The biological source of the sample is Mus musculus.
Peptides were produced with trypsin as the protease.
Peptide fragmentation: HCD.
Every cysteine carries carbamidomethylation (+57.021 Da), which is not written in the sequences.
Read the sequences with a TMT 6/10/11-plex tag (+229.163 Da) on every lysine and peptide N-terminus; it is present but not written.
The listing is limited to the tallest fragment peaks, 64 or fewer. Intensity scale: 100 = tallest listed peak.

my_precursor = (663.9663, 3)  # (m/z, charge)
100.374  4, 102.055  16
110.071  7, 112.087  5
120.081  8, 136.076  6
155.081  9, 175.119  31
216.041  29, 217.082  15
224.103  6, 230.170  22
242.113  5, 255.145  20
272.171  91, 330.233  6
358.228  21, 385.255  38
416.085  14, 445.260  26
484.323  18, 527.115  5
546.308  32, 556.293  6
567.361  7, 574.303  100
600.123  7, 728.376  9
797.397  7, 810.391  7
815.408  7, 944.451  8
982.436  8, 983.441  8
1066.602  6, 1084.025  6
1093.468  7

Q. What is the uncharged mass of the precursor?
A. 1988.877 Da; that is (m/z − 1.00728) times 3.

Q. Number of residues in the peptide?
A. A total of 15 residues.

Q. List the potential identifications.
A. QSEPGSEGDY(ph)M(ox)VLPR (confidence 98%)

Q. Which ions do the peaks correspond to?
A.
m/z 175.119: y1
m/z 272.171: y2
m/z 385.255: y3
m/z 484.323: y4
m/z 358.228: b1
m/z 445.260: b2
m/z 574.303: b3
m/z 728.376: b5
m/z 815.408: b6
m/z 944.451: b7
m/z 255.145: y2-17
m/z 567.361: y5-64
m/z 810.391: y6-64
m/z 982.436: y8-64
m/z 556.293: b3-18
m/z 797.397: b6-18
m/z 330.233: a1
m/z 546.308: a3
m/z 155.081: int PG
m/z 217.082: int SE
m/z 224.103: int PGS-18
m/z 242.113: int PGS
m/z 416.085: int GDY(ph)
m/z 102.055: immonium E
m/z 112.087: immonium R-17
m/z 136.076: immonium Y
m/z 216.041: immonium Y(ph)
m/z 230.170: intact tag
m/z 983.441: y8-64 isotope

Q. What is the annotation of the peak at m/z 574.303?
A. What appears at m/z 574.303 is b3, namely the first 3 residues (QSE), charge 1+.

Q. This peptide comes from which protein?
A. Adhesion G protein-coupled receptor B2 (Adgrb2, Q8CGM1), residues 1336 to 1350.